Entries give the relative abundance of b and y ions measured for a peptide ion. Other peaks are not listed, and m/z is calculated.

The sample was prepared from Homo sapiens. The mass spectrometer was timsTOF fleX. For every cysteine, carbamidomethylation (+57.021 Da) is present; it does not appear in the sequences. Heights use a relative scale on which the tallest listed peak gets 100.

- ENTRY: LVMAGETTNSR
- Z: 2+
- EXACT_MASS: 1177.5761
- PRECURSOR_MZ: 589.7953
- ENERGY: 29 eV
mz[415.237] = 100 [b4]
mz[764.353] = 92 [y7]
mz[835.390] = 69 [y8]
mz[966.431] = 74 [y9]
mz[1065.499] = 70 [y10]
$$$$

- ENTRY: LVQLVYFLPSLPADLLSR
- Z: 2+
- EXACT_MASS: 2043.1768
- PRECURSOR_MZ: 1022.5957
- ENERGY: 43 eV
mz[341.218] = 8 [b3]
mz[454.302] = 49 [b4]
mz[553.371] = 49 [b5]
mz[603.346] = 40 [y5]
mz[716.434] = 100 [b6]
mz[771.436] = 40 [y7]
mz[863.503] = 94 [b7]
mz[971.552] = 15 [y9]
mz[976.587] = 34 [b8]
mz[1068.605] = 65 [y10]
mz[1181.689] = 55 [y11]
mz[1328.757] = 7 [y12]
mz[1491.821] = 17 [y13]
$$$$

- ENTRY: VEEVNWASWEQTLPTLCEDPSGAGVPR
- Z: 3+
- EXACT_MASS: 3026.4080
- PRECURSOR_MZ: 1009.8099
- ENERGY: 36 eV
mz[272.172] = 56 [y2]
mz[370.706] = 35 [y8++]
mz[428.220] = 34 [y9++]
mz[428.262] = 25 [y4]
mz[457.229] = 25 [b4]
mz[492.741] = 53 [y10++]
mz[556.320] = 46 [y6]
mz[571.272] = 32 [b5]
mz[572.756] = 53 [y11++]
mz[629.298] = 28 [y12++]
mz[728.348] = 67 [y14++]
mz[740.405] = 41 [y8]
mz[757.352] = 51 [b6]
mz[784.891] = 44 [y15++]
mz[828.389] = 100 [b7]
mz[835.414] = 43 [y16++]
mz[855.432] = 33 [y9]
mz[899.444] = 35 [y17++]
mz[915.421] = 33 [b8]
mz[963.965] = 28 [y18++]
mz[984.474] = 25 [y10]
mz[1057.005] = 38 [y19++]
mz[1100.521] = 43 [y20++]
mz[1101.500] = 53 [b9]
mz[1136.039] = 21 [y21++]
mz[1144.505] = 36 [y11]
mz[1229.079] = 31 [y22++]
mz[1286.100] = 40 [y23++]
mz[1455.690] = 67 [y14]
mz[1459.649] = 43 [b12]
mz[1572.733] = 21 [b13]
$$$$

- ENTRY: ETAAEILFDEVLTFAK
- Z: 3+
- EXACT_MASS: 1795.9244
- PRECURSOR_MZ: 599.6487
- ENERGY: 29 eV
mz[302.135] = 39 [b3]
mz[365.218] = 34 [y3]
mz[373.172] = 22 [b4]
mz[466.266] = 58 [y4]
mz[502.214] = 74 [b5]
mz[535.282] = 49 [y9++]
mz[579.350] = 61 [y5]
mz[591.824] = 41 [y10++]
mz[615.298] = 100 [b6]
mz[678.419] = 65 [y6]
mz[728.383] = 47 [b7]
mz[807.461] = 36 [y7]
mz[922.488] = 46 [y8]
mz[1069.556] = 33 [y9]
mz[1119.521] = 19 [b10]
mz[1182.641] = 27 [y10]
mz[1218.589] = 13 [b11]
$$$$

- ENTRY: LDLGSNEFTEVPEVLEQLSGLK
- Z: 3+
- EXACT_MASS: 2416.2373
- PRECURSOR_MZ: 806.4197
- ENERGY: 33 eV
mz[317.218] = 66 [y3]
mz[399.224] = 59 [b4]
mz[404.250] = 75 [y4]
mz[444.263] = 65 [y8++]
mz[486.256] = 86 [b5]
mz[517.334] = 63 [y5]
mz[600.299] = 56 [b6]
mz[606.845] = 80 [y11++]
mz[645.393] = 80 [y6]
mz[656.380] = 100 [y12++]
mz[720.901] = 70 [y13++]
mz[729.341] = 59 [b7]
mz[774.436] = 71 [y7]
mz[887.520] = 46 [y8]
mz[977.457] = 41 [b9]
mz[986.588] = 59 [y9]
mz[1038.528] = 78 [y19++]
mz[1095.070] = 32 [y20++]
mz[1106.500] = 55 [b10]
mz[1115.631] = 40 [y10]
mz[1205.568] = 46 [b11]
mz[1212.683] = 85 [y11]
$$$$

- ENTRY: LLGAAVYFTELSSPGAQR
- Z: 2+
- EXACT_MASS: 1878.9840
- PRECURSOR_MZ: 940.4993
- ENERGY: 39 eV
mz[284.197] = 61 [b3]
mz[303.178] = 15 [y2]
mz[355.234] = 37 [b4]
mz[374.215] = 48 [y3]
mz[426.271] = 17 [b5]
mz[525.340] = 54 [b6]
mz[528.289] = 100 [y5]
mz[615.321] = 7 [y6]
mz[688.403] = 37 [b7]
mz[702.353] = 46 [y7]
mz[815.437] = 35 [y8]
mz[835.471] = 33 [b8]
mz[936.519] = 45 [b9]
mz[944.480] = 21 [y9]
mz[1045.527] = 14 [y10]
mz[1065.562] = 16 [b10]
mz[1178.646] = 21 [b11]
mz[1192.596] = 46 [y11]
mz[1265.678] = 30 [b12]
mz[1352.710] = 17 [b13]
mz[1355.659] = 8 [y12]
mz[1454.727] = 19 [y13]
$$$$

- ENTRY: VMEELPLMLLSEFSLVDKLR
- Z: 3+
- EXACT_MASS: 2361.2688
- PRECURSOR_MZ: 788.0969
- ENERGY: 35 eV
mz[231.116] = 4 [b2]
mz[360.159] = 17 [b3]
mz[489.201] = 26 [b4]
mz[597.330] = 23 [y10++]
mz[602.285] = 32 [b5]
mz[630.393] = 13 [y5]
mz[653.872] = 30 [y11++]
mz[710.414] = 17 [y12++]
mz[743.477] = 6 [y6]
mz[775.934] = 17 [y13++]
mz[830.509] = 10 [y7]
mz[881.003] = 100 [y15++]
mz[937.545] = 26 [y16++]
mz[943.463] = 3 [b8]
mz[977.578] = 18 [y8]
mz[1002.066] = 41 [y17++]
mz[1056.547] = 8 [b9]
mz[1066.587] = 37 [y18++]
mz[1106.620] = 18 [y9]
mz[1132.107] = 15 [y19++]
$$$$